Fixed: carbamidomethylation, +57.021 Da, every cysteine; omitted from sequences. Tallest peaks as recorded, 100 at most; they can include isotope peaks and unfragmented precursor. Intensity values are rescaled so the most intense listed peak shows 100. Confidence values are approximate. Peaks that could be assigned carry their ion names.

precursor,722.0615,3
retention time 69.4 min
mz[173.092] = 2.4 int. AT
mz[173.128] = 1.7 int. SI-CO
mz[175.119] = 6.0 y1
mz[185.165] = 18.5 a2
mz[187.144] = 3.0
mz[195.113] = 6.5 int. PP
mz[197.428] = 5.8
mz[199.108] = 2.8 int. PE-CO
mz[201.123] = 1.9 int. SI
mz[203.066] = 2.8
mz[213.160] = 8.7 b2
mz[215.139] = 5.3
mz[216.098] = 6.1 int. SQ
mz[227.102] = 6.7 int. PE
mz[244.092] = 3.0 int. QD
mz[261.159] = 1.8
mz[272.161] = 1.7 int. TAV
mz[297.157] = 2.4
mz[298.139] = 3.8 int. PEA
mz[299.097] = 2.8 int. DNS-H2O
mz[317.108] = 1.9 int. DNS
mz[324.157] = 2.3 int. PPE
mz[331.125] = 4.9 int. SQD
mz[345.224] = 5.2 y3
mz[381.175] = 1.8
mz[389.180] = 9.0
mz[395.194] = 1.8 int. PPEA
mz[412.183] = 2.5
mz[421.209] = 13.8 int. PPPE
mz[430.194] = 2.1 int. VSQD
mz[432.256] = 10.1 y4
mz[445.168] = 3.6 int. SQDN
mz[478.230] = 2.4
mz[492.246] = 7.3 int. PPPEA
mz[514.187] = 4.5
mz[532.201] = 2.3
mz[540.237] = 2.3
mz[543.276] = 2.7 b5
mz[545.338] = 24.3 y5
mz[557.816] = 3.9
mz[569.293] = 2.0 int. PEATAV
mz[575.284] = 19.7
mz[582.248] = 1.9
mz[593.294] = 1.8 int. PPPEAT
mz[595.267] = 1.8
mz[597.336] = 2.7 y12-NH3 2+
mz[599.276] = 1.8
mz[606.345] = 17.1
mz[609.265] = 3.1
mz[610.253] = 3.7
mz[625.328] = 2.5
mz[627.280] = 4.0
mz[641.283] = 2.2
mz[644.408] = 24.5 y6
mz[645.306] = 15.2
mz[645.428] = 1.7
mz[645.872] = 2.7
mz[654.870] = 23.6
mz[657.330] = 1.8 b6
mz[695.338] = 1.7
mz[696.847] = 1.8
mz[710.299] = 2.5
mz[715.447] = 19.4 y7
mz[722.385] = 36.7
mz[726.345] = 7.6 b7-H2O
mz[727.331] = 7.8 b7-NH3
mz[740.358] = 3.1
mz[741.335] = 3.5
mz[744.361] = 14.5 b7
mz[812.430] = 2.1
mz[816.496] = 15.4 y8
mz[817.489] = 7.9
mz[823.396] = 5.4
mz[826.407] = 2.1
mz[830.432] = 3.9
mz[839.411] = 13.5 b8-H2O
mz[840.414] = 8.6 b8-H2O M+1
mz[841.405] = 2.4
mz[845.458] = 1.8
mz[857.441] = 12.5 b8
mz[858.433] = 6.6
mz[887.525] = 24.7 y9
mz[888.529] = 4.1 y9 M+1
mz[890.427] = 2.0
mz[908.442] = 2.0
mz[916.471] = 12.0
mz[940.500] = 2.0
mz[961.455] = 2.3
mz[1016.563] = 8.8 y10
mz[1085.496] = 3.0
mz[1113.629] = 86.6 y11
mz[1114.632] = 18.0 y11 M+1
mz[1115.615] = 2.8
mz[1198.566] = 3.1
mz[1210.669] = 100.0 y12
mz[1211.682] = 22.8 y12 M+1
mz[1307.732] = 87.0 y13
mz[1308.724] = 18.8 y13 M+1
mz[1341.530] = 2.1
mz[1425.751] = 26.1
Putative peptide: LVSQDNSIPPPEATAVISGIR
Match confidence: 0.99
Mods: none | Molecular formula: C94H158N26O32 | Theoretical neutral mass: 2163.1535 Da | Share of listed intensity explained: 69% | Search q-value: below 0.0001 | Protein's organism: Sordaria macrospora | Observed mass: 2163.163 Da

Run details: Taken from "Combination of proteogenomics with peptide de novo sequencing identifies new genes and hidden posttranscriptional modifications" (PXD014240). The sample under study is from Sordaria macrospora. Recorded for this sample: strain: R19027 (wild type); genotype: wild type; genome: PRJNA391581; material: mycelium; time: 7 days; medium: BMM liquid medium; method: trypsin digestion, pH 8. The protease here was trypsin.